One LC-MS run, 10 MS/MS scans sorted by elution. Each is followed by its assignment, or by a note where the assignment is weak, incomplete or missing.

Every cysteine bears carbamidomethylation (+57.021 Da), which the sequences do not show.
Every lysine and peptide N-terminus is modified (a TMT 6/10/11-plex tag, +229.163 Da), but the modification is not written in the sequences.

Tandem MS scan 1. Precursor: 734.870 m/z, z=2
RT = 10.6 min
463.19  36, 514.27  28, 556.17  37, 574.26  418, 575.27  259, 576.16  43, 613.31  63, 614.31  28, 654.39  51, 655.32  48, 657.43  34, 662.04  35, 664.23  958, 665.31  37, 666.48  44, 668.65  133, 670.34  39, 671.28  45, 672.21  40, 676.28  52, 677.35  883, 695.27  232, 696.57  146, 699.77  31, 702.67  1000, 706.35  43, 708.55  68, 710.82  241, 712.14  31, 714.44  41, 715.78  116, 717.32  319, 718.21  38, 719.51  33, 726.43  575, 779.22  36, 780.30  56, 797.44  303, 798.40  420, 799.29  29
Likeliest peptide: ANVVTT[Phospho]PSTNR
Chance of being right: 0.80
Could also be: ANVVTTPS[Phospho]TNR (prob. 0.05)
The peaks do not settle the modification site.
Fragment annotation, assuming the first:
  514.27 b3
  574.26 y5
  613.31 b4
  614.31 b4 M+1
  657.43 y6-H3PO4
  696.57 b5-H2O
  714.44 b5
  797.44 b6-H3PO4

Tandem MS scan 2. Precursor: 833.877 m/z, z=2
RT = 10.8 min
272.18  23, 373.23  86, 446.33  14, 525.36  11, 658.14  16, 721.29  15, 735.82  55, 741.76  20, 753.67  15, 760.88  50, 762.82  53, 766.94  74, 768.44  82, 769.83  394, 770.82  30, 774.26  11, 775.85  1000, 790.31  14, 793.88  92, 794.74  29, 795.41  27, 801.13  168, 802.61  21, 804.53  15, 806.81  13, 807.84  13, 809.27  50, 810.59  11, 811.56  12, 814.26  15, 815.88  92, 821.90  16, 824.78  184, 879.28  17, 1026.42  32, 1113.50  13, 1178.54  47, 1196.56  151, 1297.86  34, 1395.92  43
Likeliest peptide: SESSTSAFST[Phospho]PTR
Chance of being right: 0.95
Fragment annotation:
  373.23 y3
  824.78 parent-H2O++
  1026.42 b8
  1113.50 b9
  1196.56 b10-H3PO4

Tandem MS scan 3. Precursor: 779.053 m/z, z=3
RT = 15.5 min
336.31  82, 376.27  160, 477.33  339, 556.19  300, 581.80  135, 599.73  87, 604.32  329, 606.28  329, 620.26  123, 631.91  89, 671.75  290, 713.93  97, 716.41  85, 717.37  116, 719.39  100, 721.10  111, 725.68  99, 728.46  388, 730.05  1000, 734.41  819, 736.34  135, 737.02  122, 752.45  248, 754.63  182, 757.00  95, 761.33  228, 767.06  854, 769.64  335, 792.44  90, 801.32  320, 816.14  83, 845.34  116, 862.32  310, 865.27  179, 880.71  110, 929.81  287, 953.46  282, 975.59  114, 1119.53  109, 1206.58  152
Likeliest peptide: RS[Phospho]TDSSSVSGSLQQETK
Chance of being right: 0.45
Could also be: RST[Phospho]DSSSVSGSLQQETK (prob. 0.20); RSTDSS[Phospho]SVSGSLQQETK (prob. 0.10); RSTDS[Phospho]SSVSGSLQQETK (prob. 0.10)
The peaks do not settle the modification site.
Fragment annotation, assuming the first:
  336.31 b4-H3PO4++
  376.27 y1
  477.33 y2
  556.19 b3-H3PO4 or b8-H2O++
  599.73 b9-H2O++
  604.32 y9++
  606.28 y3
  631.91 b11-H3PO4++
  671.75 b11-H2O++
  716.41 y4-H2O
  717.37 y4-NH3
  728.46 b12-H2O++
  734.41 y4
  752.45 b13-H3PO4++ or b4-NH3
  792.44 b13-H2O++
  801.32 b13++
  845.34 b6-H3PO4 or y5-NH3
  862.32 y5
  865.27 b14++
  929.81 b15++
  975.59 y6 or y16++
  1119.53 y8
  1206.58 y9

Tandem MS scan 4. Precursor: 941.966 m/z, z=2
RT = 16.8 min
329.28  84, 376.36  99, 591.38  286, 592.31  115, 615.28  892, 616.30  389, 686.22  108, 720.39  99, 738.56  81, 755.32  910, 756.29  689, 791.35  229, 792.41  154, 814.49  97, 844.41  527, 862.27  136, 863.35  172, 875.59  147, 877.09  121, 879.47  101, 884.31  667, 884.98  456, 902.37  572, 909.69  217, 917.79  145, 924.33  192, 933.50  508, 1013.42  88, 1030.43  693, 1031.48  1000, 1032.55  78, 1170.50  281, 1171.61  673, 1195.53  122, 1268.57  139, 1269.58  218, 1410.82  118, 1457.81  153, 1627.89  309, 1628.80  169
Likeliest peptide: VNGDAS[Phospho]PAAAESGAK
Chance of being right: 0.99
Fragment annotation:
  329.28 b1
  376.36 y1
  591.38 y4
  592.31 y4 M+1
  615.28 b4
  616.30 b4 M+1
  686.22 b5
  720.39 y5
  755.32 b6-H3PO4
  791.35 y6
  862.27 y7
  933.50 y8
  1013.42 y9-NH3
  1030.43 y9
  1170.50 y11-H3PO4
  1268.57 y11

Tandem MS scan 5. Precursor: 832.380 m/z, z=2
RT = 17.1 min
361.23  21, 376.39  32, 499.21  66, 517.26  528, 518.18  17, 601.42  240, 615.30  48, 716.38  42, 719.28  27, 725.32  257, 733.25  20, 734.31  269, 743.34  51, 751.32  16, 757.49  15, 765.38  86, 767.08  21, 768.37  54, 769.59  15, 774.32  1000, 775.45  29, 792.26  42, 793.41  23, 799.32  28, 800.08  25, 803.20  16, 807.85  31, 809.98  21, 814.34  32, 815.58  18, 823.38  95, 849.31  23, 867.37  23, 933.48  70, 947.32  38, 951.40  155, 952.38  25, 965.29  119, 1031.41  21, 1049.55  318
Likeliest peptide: MSS[Phospho]PPSS[Phospho]PQK
Chance of being right: 0.90
Could also be: MS[Phospho]SPPSS[Phospho]PQK (prob. 0.10)
The peaks do not settle the modification site.
Fragment annotation, assuming the first:
  361.23 b1
  376.39 y1
  517.26 b3-H3PO4
  518.18 b3-H3PO4 M+1
  601.42 y3
  615.30 b3
  757.49 y5-H3PO4
  768.37 y4
  823.38 parent-H2O++
  965.29 b7-H3PO4
  1049.55 y7

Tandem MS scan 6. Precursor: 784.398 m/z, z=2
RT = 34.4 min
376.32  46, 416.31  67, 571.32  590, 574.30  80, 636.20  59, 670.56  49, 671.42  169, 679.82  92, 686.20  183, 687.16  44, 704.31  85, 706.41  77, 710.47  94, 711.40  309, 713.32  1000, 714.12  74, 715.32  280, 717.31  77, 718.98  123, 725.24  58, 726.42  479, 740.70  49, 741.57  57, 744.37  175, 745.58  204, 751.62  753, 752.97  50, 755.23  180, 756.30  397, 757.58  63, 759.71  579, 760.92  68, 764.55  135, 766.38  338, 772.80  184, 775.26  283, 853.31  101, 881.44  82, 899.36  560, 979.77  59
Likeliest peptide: VSPSDTT[Phospho]PLVSR
Chance of being right: 0.60
Could also be: VSPSDT[Phospho]TPLVSR (prob. 0.30)
The peaks do not settle the modification site.
Fragment annotation, assuming the first:
  416.31 b2
  571.32 y5
  715.32 b5
  755.23 y7-H3PO4
  775.26 parent-H2O++
  853.31 y7
  899.36 b7-H3PO4

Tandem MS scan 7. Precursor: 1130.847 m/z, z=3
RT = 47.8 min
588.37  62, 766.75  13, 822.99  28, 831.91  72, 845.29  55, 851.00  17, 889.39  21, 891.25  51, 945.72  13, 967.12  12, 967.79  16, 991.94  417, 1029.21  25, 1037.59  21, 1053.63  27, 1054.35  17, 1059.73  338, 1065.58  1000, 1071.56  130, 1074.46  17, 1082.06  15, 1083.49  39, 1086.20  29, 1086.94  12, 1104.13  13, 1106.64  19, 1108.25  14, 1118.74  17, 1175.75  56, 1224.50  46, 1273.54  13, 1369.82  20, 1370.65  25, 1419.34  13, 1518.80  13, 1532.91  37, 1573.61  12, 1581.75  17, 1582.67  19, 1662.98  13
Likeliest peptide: QNGSNDS[Phospho]DRYS[Phospho]DNEEDSKIELK
Chance of being right: 0.70
Could also be: QNGSNDS[Phospho]DRY[Phospho]SDNEEDSKIELK (prob. 0.10)
The peaks do not settle the modification site.
Fragment annotation, assuming the first:
  831.91 y10++
  845.29 b6
  889.39 y11++
  1059.73 b16-H3PO4++
  1071.56 y5-NH3
  1083.49 y14-H3PO4++
  1175.75 y6
  1224.50 y16-H3PO4++

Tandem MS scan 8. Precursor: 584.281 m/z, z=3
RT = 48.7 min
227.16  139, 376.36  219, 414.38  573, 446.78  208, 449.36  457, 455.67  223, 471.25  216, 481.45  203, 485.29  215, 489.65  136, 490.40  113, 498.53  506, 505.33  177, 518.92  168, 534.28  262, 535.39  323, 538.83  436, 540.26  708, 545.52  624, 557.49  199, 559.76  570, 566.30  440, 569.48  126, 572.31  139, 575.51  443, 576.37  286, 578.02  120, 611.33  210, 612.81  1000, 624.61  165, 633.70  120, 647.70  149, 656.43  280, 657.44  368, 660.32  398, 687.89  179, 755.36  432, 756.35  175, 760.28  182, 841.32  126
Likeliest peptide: QLWDS[Phospho]PETAPAAR
Chance of being right: 0.95
Fragment annotation:
  414.38 y4
  471.25 b2
  485.29 y5
  518.92 b6++
  534.28 b7-H3PO4++
  633.70 b8++
  657.44 b3
  660.32 b9-H2O++
  841.32 b5-H3PO4

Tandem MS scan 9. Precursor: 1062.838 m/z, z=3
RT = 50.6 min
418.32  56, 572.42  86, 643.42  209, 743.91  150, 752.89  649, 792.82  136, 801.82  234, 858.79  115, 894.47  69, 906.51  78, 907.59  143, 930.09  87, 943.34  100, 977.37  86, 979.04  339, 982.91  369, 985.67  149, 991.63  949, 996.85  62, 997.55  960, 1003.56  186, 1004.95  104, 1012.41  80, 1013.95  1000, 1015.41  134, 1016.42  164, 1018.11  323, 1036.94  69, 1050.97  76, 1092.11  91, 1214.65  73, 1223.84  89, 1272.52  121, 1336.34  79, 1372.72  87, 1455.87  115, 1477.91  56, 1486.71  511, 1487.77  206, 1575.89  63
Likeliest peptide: STPQPPS[Phospho]GKTT[Phospho]PNSGDVQVTEDAVR
Chance of being right: 0.60
Could also be: STPQPPS[Phospho]GKT[Phospho]TPNSGDVQVTEDAVR (prob. 0.15); STPQPPSGKT[Phospho]T[Phospho]PNSGDVQVTEDAVR (prob. 0.10)
The peaks do not settle the modification site.
Fragment annotation, assuming the first:
  418.32 b2
  572.42 y5-NH3
  643.42 b4
  743.91 y14++
  801.82 b11-H3PO4++
  906.51 b7-H3PO4
  907.59 b13-H3PO4++
  1016.42 y9
  1036.94 b16-H3PO4++
  1092.11 y18++
  1223.84 y21-H3PO4++ or y20++
  1272.52 y21++
  1336.34 y23-H3PO4++
  1372.72 b22-H3PO4++ or y13-NH3
  1486.71 y14
  1487.77 y14 M+1

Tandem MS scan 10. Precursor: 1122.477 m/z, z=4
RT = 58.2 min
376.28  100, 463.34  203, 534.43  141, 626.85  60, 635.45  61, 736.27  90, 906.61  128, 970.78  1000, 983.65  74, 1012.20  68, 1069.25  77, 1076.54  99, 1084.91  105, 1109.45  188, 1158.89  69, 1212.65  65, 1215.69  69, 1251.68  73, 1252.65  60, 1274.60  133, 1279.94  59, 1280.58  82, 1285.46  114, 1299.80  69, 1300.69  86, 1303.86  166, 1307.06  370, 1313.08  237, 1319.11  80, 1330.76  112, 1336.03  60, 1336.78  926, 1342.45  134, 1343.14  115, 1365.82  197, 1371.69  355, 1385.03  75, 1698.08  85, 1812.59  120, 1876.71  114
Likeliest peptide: TINNQHSVESQDNDQPDYDS[Phospho]VAS[Phospho]DEDTDLETTASK
Chance of being right: 0.30
Could also be: TINNQHSVESQDNDQPDYDS[Phospho]VASDEDT[Phospho]DLETTASK (prob. 0.15); TINNQHSVESQDNDQPDYDSVAS[Phospho]DEDT[Phospho]DLETTASK (prob. 0.15); TINNQHSVESQDNDQPDYDS[Phospho]VASDEDTDLET[Phospho]TASK (prob. 0.05)
The peaks do not settle the modification site.
Fragment annotation, assuming the first:
  376.28 y1
  463.34 y2
  534.43 y3
  626.85 b9++
  635.45 y4
  736.27 y5
  906.61 b14++
  970.78 b15++
  1076.54 b17++ or y8-NH3
  1215.69 b19++
  1274.60 y20++
  1299.80 b21-H3PO4++
  1698.08 b27++
  1876.71 b30++

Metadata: The sample was taken from Homo sapiens. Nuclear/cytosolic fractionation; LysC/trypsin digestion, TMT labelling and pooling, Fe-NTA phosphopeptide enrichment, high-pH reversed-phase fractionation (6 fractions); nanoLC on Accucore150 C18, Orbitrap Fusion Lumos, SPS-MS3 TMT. Conditions of this sample: strain: HEK293T; material: cells; extract: phosphopeptide enrichment (Fe-NTA); fraction: 4. Enzyme: trypsin. Tandem mass spectra were obtained on Orbitrap Fusion Lumos by means of CID fragmentation. Low-resolution MS/MS; allow 0.5 m/z on fragment masses.